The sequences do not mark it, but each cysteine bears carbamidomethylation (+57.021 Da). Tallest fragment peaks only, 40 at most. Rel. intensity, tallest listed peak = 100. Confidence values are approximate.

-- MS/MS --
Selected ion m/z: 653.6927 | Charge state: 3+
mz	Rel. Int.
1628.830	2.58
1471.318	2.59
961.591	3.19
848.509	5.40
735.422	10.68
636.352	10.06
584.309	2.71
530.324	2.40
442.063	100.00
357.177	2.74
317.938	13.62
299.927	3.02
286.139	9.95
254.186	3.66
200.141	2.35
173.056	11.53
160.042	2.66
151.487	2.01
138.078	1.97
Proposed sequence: (carb)-ELANIAEDVIIVTSSLTK - 0.40
Measured neutral mass: 1958.056 Da
Fragment ions: 173.056 is b1 | 286.139 is b2 | 357.177 is b3 | 584.309 is b5 | 636.352 is y6 | 735.422 is y7 | 848.509 is y8 | 961.591 is y9

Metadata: Material from Nematostella vectensis was analysed. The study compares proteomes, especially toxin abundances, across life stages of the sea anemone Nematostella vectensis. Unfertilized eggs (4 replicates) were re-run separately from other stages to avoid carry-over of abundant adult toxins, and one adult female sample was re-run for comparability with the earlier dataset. Protein cleavage by trypsin. Source instrument: Q Exactive. Fragment peaks have been charge-reduced to 1+ wherever their charge could be determined.